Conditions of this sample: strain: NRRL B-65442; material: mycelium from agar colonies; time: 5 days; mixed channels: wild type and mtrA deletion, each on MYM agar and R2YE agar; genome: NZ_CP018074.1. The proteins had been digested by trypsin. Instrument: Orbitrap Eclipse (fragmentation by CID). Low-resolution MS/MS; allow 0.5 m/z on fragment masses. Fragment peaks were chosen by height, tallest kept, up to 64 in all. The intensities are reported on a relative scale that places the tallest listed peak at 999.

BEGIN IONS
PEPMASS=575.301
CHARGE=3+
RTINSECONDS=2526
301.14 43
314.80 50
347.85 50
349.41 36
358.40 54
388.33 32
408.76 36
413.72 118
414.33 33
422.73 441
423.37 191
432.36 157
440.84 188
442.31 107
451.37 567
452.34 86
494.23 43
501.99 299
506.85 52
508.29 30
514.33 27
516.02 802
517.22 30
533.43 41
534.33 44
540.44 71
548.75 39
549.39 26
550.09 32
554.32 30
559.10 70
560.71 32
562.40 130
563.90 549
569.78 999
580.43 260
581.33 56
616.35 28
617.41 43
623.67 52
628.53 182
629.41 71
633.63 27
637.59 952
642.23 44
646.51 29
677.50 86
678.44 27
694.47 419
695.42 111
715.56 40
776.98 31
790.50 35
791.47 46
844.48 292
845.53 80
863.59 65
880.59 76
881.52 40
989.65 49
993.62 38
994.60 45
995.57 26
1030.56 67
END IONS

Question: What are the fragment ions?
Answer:
- y1, 451.37
- y2, 580.43
- y3, 694.47
- y4, 880.59
- y4^2+, 440.84
- b1, 442.31
- b4, 715.56
- b4^2+, 358.40
- b5, 844.48
- b5^2+, 422.73
- b6, 1030.56
- b6^2+, 516.02
- b8^2+, 637.59
- y2-18, 562.40
- y3-17, 677.50
- b5-18^2+, 413.72
- b7-18^2+, 563.90
- b8-18^2+ or b3, 628.53
- y1 isotope, 452.34
- y2 isotope, 581.33
- y3-17 isotope, 678.44
- y3 isotope, 695.42
- b5 isotope, 845.53
- y4 isotope, 881.52

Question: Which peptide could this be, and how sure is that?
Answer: [TMTpro]-HGESEWNEK[TMTpro] [very high, 99%]